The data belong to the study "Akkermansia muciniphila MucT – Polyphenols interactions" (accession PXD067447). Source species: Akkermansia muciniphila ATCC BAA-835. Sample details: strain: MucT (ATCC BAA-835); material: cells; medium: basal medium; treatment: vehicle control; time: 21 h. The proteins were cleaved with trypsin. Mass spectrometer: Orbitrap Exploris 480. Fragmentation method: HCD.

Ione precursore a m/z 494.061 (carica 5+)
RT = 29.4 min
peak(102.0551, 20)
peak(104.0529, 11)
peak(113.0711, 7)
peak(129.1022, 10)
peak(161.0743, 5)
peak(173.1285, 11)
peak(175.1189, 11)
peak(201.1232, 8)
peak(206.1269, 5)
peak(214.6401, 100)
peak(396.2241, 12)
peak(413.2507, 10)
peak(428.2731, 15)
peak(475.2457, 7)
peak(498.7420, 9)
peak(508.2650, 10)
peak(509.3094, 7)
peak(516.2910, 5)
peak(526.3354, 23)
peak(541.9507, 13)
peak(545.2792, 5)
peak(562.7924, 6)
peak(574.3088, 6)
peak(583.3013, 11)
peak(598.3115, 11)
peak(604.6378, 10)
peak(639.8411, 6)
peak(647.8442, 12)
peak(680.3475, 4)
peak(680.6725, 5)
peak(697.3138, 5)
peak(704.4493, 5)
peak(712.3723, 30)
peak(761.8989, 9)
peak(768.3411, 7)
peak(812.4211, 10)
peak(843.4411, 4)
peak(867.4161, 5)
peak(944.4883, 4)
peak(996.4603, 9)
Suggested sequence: KGINLEGMTVEVAKHMNADPRR, 0.99
Modified residues: none; Intensity explained: 73%; Protein match: OsmC family protein (Amuc_0342, B2UMX5); Position in protein: 65-86
What each peak is:
- y3++, 214.64
- b5, 526.34
- imm E, 102.06
- y3, 428.27
- y14+++, 541.95
- y11++, 647.84
- b4-NH3, 396.22
- internal TV-CO, 173.13
- y10++, 598.31
- y1, 175.12
- imm M, 104.05
- b4, 413.25
- y16+++, 604.64
- y14++, 812.42
- y13+++, 508.27
- y13++, 761.90
- y8++, 498.74
- internal TV, 201.12
- y12+++, 475.25
- b5-NH3, 509.31
- y9++, 562.79
- y3-NH3++, 206.13
- b8, 843.44
- b9, 944.49